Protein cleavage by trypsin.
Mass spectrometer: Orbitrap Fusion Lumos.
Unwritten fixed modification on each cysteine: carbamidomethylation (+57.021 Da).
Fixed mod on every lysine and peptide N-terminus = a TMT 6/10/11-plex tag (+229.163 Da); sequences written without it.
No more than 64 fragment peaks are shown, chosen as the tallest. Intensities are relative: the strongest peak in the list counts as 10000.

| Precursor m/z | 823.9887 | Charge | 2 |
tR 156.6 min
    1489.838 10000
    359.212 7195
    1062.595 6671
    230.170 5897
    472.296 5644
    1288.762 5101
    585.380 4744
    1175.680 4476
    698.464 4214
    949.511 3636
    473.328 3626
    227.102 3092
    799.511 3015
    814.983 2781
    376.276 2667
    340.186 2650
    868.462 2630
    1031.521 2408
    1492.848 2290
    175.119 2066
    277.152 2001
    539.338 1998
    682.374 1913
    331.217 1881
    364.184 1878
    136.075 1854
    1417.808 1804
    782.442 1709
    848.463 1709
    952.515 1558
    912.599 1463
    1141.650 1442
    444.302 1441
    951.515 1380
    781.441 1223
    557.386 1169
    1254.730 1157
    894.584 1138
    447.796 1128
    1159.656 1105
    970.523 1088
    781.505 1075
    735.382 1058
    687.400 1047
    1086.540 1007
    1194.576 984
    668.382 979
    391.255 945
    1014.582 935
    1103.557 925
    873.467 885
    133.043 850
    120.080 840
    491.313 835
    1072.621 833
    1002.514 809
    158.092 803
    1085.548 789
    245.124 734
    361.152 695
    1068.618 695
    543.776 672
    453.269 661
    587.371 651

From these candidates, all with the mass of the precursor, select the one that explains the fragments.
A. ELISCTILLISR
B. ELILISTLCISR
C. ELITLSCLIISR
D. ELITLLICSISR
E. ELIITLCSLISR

Select E (ELIITLCSLISR).

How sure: 0.99
Peak labels: b1 = 359.212 | y9 = 1062.595 | whole tag = 230.170 | b2 = 472.296 | y11 = 1288.762 | b3 = 585.380 | y10 = 1175.680 | b4 = 698.464 | y8 = 949.511 | b5 = 799.511 | precursor-H2O++ = 814.983 | y1 = 175.119 | a1 = 331.217 | y7 = 848.463 | b6 = 912.599 | b8-H2O = 1141.650 | a2 = 444.302 | a3 = 557.386 | b9-H2O = 1254.730 | b6-H2O = 894.584 | b8 = 1159.656 | b5-H2O = 781.505 | y6 = 735.382 | imm(C(cam)) = 133.043 | b7 = 1072.621 | y1-NH3 = 158.092 | y2-NH3 = 245.124 | internal-LCS = 361.152
Another precursor seems to contribute: GITWGEETLMEYLENPK, 3+, precursor 823.43. Ions: y1 = 376.276 | y2 = 473.328 | y3 = 587.371 | b4 = 687.400 | b6 = 873.467 | b7 = 1002.514 | b8 = 1103.557